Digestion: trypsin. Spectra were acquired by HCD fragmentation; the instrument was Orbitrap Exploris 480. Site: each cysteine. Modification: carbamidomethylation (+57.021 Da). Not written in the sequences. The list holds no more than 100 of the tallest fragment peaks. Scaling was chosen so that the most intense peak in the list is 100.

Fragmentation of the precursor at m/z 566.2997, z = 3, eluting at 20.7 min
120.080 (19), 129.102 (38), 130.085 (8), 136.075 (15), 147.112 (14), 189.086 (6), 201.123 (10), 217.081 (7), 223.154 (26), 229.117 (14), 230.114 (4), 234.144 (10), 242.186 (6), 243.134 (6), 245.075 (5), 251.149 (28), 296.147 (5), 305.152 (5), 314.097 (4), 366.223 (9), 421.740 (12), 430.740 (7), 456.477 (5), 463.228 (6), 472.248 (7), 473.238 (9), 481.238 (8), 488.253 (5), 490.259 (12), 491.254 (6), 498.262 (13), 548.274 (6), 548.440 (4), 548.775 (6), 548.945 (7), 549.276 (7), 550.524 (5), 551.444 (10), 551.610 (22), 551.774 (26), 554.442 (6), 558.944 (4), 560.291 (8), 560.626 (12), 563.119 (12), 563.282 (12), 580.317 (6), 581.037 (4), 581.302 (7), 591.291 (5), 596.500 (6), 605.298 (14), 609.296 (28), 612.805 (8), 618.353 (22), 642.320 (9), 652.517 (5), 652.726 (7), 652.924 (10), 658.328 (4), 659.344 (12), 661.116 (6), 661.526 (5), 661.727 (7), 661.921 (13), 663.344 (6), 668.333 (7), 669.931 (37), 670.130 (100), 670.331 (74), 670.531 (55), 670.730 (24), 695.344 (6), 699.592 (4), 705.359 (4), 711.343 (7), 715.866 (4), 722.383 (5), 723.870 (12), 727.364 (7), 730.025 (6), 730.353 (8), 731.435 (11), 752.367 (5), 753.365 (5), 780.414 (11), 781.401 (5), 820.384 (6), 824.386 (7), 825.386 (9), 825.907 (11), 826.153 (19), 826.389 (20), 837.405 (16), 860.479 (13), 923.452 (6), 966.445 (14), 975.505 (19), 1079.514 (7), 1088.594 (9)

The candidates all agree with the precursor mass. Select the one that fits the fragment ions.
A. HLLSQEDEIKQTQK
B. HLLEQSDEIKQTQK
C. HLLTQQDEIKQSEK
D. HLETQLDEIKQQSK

The answer is D. Matches among the b and y ions: 4 for A, 4 for B, 5 for C and 20 for D.

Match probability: 0.99
Peak assignments:
129.102  y1-18
130.085  y1-17
147.112  y1
223.154  a2
234.144  y2
251.149  b2
296.147  b5-18^2
305.152  b5^2
366.223  y6^2
421.740  y7-18^2
430.740  y7^2
463.228  b4-18
472.248  y4-18
473.238  y4-17
481.238  b4
488.253  y8^2
490.259  y4
560.291  parent-18^3
560.626  parent-17^3
581.302  a5
591.291  b5-18
609.296  b5
618.353  y5
705.359  b6-17
722.383  b6
723.870  y12^2
731.435  y6
780.414  y13^2
820.384  b7-17
837.405  b7
860.479  y7
966.445  b8
975.505  y8
1088.594  y9